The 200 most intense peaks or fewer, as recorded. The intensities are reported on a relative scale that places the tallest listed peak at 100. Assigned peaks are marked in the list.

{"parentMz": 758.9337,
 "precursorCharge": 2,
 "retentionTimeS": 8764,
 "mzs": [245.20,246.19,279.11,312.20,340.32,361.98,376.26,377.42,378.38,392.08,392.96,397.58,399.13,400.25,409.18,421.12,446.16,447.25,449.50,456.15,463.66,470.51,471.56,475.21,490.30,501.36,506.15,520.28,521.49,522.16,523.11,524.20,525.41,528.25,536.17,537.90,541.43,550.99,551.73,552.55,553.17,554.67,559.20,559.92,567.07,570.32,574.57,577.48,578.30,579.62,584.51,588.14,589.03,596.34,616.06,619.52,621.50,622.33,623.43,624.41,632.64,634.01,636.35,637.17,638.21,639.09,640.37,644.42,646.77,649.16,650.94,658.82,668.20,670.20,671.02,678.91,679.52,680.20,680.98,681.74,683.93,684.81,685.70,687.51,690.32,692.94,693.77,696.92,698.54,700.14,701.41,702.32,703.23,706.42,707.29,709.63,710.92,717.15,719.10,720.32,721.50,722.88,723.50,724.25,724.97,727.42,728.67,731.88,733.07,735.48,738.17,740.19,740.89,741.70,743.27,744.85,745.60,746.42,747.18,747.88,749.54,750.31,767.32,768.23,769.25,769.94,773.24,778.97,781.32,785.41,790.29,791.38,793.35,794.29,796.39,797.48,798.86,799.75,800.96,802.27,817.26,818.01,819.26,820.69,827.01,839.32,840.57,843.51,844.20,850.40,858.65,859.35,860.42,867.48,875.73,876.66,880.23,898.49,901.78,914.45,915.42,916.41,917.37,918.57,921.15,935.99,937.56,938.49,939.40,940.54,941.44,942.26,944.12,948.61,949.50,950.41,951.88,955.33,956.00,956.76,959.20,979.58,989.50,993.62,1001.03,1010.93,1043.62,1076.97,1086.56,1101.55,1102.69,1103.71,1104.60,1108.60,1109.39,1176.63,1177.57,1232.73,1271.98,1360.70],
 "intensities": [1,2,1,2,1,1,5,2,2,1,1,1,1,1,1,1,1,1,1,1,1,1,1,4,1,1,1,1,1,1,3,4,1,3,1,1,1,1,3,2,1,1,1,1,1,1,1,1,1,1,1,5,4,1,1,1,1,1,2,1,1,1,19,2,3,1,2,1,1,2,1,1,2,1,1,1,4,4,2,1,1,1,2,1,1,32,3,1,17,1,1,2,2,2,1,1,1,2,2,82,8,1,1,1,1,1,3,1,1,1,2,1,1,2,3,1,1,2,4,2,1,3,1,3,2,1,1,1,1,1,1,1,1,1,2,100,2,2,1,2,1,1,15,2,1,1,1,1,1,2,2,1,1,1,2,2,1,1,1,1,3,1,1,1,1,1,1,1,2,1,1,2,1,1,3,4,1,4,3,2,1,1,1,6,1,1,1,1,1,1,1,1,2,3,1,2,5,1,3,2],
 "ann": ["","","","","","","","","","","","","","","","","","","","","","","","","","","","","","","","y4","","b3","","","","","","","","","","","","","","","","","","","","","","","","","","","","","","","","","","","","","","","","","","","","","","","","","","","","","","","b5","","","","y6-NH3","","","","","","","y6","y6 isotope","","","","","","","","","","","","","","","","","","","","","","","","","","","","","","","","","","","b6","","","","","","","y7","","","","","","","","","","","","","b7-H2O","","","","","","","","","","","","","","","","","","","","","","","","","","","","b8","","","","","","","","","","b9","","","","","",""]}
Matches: {"[+229.1629]-GLQAVVPVDYLN": "99%"}
Elemental formula: C67[13C]4H114N15[15N]O20 | Calculated mass: 1515.8500 Da | Taxon: Paratrimastix pyriformis | Order taken from the database: G1-Q3, A4-V5, P7-V8, Y10-N12

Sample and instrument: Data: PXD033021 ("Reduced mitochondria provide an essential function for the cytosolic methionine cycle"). The sample comes from Paratrimastix pyriformis. Sample conditions: material: cells; tmt channels: differential centrifugation subcellular fractions (LOPIT). Digestion of the proteins employed trypsin. Measured on Orbitrap Fusion (CID). MS2 resolution: low (0.5 m/z tolerance).